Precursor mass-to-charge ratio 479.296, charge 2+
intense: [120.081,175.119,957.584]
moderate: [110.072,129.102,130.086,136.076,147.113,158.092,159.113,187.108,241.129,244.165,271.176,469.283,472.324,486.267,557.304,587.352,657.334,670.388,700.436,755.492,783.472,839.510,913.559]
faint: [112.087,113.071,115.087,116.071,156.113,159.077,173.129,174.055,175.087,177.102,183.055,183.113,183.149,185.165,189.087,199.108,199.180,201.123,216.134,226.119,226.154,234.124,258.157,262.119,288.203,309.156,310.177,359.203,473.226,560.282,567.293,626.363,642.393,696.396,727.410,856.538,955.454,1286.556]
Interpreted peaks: 175.119 (y1), 288.203 (y2), 472.324 (y4), 587.352 (y5), 700.436 (y6), 856.538 (y7), 258.157 (b2), 486.267 (b4), 557.304 (b5), 670.388 (b6), 783.472 (b7), 158.092 (y1-NH3), 271.176 (y2-NH3), 839.510 (y7-NH3), 241.129 (b2-NH3), 642.393 (a6), 957.584 (p), 112.087 (immonium R-NH3)
Likeliest peptide: TRLDALLR
Chance of being right: 99%
Mods: none
Explained intensity: 54%
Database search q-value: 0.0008

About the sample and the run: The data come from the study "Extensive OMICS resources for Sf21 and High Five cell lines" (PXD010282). The study's record names Spodoptera frugiperda and Trichoplusia ni. Recorded for this sample: strain: Sf21; material: cells; extract: tryptic peptides, high pH reversed-phase prefractionated; method: MaxQuant Andromeda peak list, HCD FTMS. Peptides were produced with trypsin as the protease. Fragment m/z values are singly charged equivalents where a charge could be assigned, and as recorded otherwise.